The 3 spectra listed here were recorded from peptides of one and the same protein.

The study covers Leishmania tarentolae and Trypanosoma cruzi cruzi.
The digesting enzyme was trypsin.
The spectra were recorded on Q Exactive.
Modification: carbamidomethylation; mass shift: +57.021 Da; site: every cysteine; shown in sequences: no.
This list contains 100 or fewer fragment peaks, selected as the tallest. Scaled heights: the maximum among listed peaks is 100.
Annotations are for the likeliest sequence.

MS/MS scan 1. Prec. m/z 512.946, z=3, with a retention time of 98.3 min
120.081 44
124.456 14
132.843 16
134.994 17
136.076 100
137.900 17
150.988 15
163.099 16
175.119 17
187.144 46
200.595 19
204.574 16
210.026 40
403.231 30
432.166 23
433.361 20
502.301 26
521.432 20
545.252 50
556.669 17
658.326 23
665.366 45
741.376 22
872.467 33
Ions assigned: y(4) (403.231) | y(5) (502.301) | y(6) (665.366) | b(3) (432.166) | b(4) (545.252) | b(7) (872.467) | b(6)-H2O (741.376) | immonium Y (136.076)
Leading candidate: CRDIITLYVANAK (secure, 99%)

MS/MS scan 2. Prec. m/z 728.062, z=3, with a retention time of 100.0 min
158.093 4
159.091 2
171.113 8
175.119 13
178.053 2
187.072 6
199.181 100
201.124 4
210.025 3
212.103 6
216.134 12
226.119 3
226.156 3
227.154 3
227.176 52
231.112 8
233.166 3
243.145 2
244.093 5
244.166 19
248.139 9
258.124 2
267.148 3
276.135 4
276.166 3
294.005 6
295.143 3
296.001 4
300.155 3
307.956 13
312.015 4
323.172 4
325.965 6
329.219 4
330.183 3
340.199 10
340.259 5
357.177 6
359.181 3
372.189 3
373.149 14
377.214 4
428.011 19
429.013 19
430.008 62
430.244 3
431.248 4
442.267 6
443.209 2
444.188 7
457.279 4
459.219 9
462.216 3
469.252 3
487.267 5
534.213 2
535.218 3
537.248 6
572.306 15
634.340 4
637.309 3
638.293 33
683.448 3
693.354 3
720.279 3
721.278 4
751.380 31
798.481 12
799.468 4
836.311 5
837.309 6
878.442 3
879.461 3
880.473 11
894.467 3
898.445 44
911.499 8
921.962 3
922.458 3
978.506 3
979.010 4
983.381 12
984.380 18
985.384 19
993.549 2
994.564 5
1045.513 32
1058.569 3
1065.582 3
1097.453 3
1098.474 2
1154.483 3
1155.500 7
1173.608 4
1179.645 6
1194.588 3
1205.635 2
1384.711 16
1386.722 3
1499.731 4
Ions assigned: y(1) (175.119) | y(2) (276.166) | y(3) (377.214) | y(4) (537.248) | y(5) (638.293) | y(6) (751.380) | y(7) (898.445) | y(8) (1045.513) | y(9) (1173.608) | y(11) (1384.711) | y(12) (1499.731) | y(14)++ (878.442) | y(15)++ (921.962) | y(16)++ (978.506) | b(2) (227.176) | b(3) (340.259) | b(6) (683.448) | y(1)-NH3 (158.093) | a(2) (199.181) | LS internal (201.124) | PN internal (212.103) | SK internal (216.134) | NK internal (243.145) | QD internal (244.093) | FF-CO internal (267.148) | FF internal (295.143) | LSK internal (329.219) | PNK internal (340.199) | KQD internal (372.189) | LSKQ internal (457.279) | SKQD internal (459.219) | PNKF internal (487.267) | y(15)++ iso1 (922.458) | y(16)++ iso1 (979.010)
Leading candidate: LILSKQDPNKFFITCTTR (secure, 99%)

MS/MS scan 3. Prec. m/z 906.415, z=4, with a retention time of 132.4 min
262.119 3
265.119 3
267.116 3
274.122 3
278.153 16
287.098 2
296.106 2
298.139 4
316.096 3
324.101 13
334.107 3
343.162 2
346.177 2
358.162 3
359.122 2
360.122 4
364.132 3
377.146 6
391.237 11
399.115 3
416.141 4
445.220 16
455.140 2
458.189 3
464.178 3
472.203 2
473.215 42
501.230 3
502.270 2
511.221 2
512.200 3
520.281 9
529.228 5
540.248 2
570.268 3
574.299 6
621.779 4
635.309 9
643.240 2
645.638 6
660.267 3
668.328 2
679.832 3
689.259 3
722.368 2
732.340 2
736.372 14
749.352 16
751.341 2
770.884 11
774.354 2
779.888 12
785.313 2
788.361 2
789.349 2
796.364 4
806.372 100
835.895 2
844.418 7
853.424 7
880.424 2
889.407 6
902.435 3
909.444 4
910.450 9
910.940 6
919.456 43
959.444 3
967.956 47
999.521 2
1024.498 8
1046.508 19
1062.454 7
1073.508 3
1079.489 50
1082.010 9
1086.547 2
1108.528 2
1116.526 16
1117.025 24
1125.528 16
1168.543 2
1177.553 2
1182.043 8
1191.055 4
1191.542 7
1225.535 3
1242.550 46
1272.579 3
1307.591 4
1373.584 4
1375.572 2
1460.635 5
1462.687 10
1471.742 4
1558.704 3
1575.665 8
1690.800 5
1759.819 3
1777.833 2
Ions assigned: y(2) (278.153) | y(3) (391.237) | y(4) (520.281) | y(5) (635.309) | y(6) (749.352) | y(7) (806.372) | y(8) (919.456) | y(9) (1079.489) | y(9)++ (540.248) | y(10) (1242.550) | y(10)++ (621.779) | y(11) (1373.584) | y(12) (1460.635) | y(13) (1575.665) | b(2) (265.119) | b(4) (473.215) | b(5) (570.268) | b(7) (796.364) | b(8) (909.444) | b(9) (1046.508) | b(12)++ (679.832) | b(13) (1471.742) | b(13)++ (736.372) | b(14)++ (779.888) | b(15)++ (853.424) | b(16)++ (910.450) | b(17)++ (967.956) | b(17)+++ (645.638) | b(18)++ (1024.498) | b(19)++ (1082.010) | b(20)++ (1125.528) | b(21)++ (1191.055) | b(22)++ (1272.579) | y(4)-H2O (502.270) | y(7)-H2O (788.361) | y(7)-NH3 (789.349) | y(8)-NH3 (902.435) | y(9)-NH3 (1062.454) | y(10)-NH3 (1225.535) | b(14)-H2O++ (770.884) | b(15)-H2O++ (844.418) | b(17)-NH3++ (959.444) | b(19)-NH3++ (1073.508) | b(20)-H2O++ (1116.526) | b(20)-NH3++ (1117.025) | b(21)-H2O++ (1182.043) | a(4) (445.220) | FN internal (262.119) | CI internal (274.122) | GND internal (287.098) | YC-CO internal (296.106) | DSM-H2O internal (316.096) | YC internal (324.101) | DSM internal (334.107) | NDI internal (343.162) | DEL internal (358.162) | NDE internal (359.122) | FND internal (377.146) | GNDE internal (416.141) | MYC internal (455.140) | NDID internal (458.189) | SFND internal (464.178) | NDEL internal (472.203) | PPEIH internal (574.299)
Leading candidate: TYAHPPEIHPTNLSFNDIDSMYCIGNDELMK (secure, 99%)

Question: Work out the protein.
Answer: Small ribosomal subunit protein mS29 (LtaPh_1200400, A0A640KGW8, Leishmania tarentolae).

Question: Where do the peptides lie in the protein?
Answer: TYAHPPEIHPTNLSFNDIDSMYCIGNDELMK (59-89), CRDIITLYVANAK (170-182), LILSKQDPNKFFITCTTR (344-361).

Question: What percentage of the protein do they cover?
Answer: Sequence coverage: 62/500 residues, 12%.